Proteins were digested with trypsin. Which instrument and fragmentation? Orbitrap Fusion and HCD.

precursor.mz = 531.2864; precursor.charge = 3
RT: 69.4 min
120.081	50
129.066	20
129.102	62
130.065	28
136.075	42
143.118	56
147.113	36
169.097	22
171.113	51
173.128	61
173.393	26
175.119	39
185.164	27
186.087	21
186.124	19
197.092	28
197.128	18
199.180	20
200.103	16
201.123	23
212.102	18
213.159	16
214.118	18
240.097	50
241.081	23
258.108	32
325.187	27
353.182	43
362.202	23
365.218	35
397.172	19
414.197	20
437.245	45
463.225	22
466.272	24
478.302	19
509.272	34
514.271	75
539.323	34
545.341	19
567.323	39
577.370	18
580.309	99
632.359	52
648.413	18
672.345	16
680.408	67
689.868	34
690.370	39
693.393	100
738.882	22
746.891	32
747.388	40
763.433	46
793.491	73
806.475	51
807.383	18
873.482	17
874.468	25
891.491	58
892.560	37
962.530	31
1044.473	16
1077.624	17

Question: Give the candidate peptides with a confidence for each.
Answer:
  VNDGEGQVLLTYKR (0.99)

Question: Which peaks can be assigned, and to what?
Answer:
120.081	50 [none]
129.066	20 [none]
129.102	62 [none]
130.065	28 [none]
136.075	42 [immonium Y]
143.118	56 [none]
147.113	36 [none]
169.097	22 [none]
171.113	51 [none]
173.128	61 [none]
173.393	26 [none]
175.119	39 [y1]
185.164	27 [none]
186.087	21 [none]
186.124	19 [a2]
197.092	28 [b2-NH3]
197.128	18 [none]
199.180	20 [none]
200.103	16 [none]
201.123	23 [none]
212.102	18 [none]
213.159	16 [none]
214.118	18 [b2]
240.097	50 [none]
241.081	23 [none]
258.108	32 [none]
325.187	27 [none]
353.182	43 [none]
362.202	23 [none]
365.218	35 [none]
397.172	19 [none]
414.197	20 [none]
437.245	45 [none]
463.225	22 [none]
466.272	24 [y3]
478.302	19 [none]
509.272	34 [none]
514.271	75 [none]
539.323	34 [y9++]
545.341	19 [none]
567.323	39 [y4]
577.370	18 [none]
580.309	99 [none]
632.359	52 [y11++]
648.413	18 [none]
672.345	16 [none]
680.408	67 [y5]
689.868	34 [y12++]
690.370	39 [y12++ 13C]
693.393	100 [none]
738.882	22 [none]
746.891	32 [y13++]
747.388	40 [y13++ 13C]
763.433	46 [none]
793.491	73 [y6]
806.475	51 [none]
807.383	18 [none]
873.482	17 [none]
874.468	25 [none]
891.491	58 [none]
892.560	37 [y7]
962.530	31 [none]
1044.473	16 [none]
1077.624	17 [none]
Probably mixed in: VAQDAVIAFK [z=2] - y1 147.113, b2 171.113, y3 365.218, b4 414.197, y4 478.302, y5 577.370, y7 763.433, y8 891.491, y9 962.530